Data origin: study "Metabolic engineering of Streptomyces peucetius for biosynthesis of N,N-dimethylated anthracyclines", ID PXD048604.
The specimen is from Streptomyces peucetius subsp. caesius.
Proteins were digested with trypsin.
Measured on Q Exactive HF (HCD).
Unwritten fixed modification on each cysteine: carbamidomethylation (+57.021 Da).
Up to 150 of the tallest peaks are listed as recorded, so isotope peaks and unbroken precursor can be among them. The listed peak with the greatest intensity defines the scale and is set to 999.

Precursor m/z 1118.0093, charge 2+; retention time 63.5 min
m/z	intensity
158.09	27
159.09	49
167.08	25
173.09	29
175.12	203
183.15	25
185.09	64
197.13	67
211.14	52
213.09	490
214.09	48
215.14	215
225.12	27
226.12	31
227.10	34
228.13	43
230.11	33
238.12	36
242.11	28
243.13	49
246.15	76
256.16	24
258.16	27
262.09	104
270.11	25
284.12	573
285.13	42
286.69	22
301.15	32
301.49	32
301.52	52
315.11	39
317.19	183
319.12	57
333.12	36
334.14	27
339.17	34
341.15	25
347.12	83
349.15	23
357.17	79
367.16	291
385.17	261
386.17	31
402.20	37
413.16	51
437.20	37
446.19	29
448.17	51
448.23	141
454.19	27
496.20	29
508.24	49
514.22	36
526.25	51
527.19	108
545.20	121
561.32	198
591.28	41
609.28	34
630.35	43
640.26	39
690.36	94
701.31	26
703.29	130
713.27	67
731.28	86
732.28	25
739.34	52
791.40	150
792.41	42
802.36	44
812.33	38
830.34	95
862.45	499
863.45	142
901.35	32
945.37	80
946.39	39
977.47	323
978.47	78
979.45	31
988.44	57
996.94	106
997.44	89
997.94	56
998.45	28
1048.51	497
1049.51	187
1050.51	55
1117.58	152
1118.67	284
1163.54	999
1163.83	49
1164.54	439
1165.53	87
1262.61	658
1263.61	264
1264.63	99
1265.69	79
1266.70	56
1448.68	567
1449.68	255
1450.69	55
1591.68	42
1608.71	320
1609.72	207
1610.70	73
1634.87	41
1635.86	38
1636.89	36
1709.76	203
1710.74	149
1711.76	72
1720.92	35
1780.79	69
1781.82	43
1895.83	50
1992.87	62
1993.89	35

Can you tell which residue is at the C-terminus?
R (arginine).

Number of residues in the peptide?
A total of 20 residues.

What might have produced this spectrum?
EIPDATCWVDADATELMAAR, very high, 99%

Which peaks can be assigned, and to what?
175.12: y1
246.15: y2
317.19: y3
448.23: y4
561.32: y5
690.36: y6
791.40: y7
862.45: y8
977.47: y9
1048.51: y10
1163.54: y11
1262.61: y12
1448.68: y13
1608.71: y14
1709.76: y15
1780.79: y16
1895.83: y17
1992.87: y18
996.94: y18^2+
243.13: b2
526.25: b5
158.09: y1-NH3
1591.68: y14-NH3
988.44: y18-NH3^2+
225.12: b2-H2O
437.20: b4-H2O
508.24: b5-H2O
609.28: b6-H2O
215.14: a2
173.09: internal-AT
183.15: internal-IP-CO
185.09: internal-PD-CO
211.14: internal-IP
213.09: internal-PD
262.09: internal-TC
284.12: internal-PDA
315.11: internal-ATC-H2O
319.12: internal-CW-CO
333.12: internal-ATC
347.12: internal-CW
385.17: internal-PDAT
446.19: internal-CWV
545.20: internal-PDATC
731.28: internal-PDATCW
159.09: imm(W)
214.09: internal-PD iso1
285.13: internal-PDA iso1
386.17: internal-PDAT iso1
732.28: internal-PDATCW iso1
792.41: y7 iso1
863.45: y8 iso1
978.47: y9 iso1
997.44: y18^2+ iso1
997.94: y18^2+ iso2
1049.51: y10 iso1
1050.51: y10 iso2
1164.54: y11 iso1
1165.53: y11 iso2
1263.61: y12 iso1
1449.68: y13 iso1
1450.69: y13 iso2
1609.72: y14 iso1
1993.89: y18 iso1